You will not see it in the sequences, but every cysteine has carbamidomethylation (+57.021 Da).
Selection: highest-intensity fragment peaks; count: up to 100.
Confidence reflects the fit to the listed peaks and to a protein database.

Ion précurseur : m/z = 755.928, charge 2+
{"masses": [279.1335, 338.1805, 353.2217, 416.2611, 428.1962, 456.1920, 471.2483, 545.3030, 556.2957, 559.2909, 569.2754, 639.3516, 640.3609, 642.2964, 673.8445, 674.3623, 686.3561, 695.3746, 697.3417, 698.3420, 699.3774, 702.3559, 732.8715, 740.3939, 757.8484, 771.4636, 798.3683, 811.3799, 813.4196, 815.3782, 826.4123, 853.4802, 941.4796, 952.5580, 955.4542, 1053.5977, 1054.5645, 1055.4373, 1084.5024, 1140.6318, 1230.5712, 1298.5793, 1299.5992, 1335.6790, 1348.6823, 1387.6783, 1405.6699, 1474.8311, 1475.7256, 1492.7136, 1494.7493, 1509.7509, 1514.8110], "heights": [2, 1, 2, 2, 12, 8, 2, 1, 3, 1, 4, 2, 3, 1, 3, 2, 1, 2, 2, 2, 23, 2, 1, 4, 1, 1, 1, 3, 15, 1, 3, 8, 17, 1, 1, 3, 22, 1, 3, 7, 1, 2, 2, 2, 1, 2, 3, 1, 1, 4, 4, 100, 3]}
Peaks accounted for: y2 338.1805, y4 639.3516, y5 740.3939, y6 853.4802, y7 952.5580, y8 1053.5977, y9 1140.6318, y12++ 699.3774, b8 771.4636, b4-H2O 353.2217, b7-H2O 640.3609
Assignment: LASVSTVLTSK(hib)YR
Match confidence: possible, 45%
Competing matches: IASVSTVLTSK(hib)YR [possible, 45%]
These differ only by I and L, which have the same mass.
Precursor neutral mass: 1509.841 Da

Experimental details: The analysed material came from Mus musculus. Recorded for this sample: material: kidney. Protease for the digest: trypsin. What were the spectra measured on? timsTOF Pro. Where isotope peaks gave a fragment's charge, it was converted to its singly charged m/z.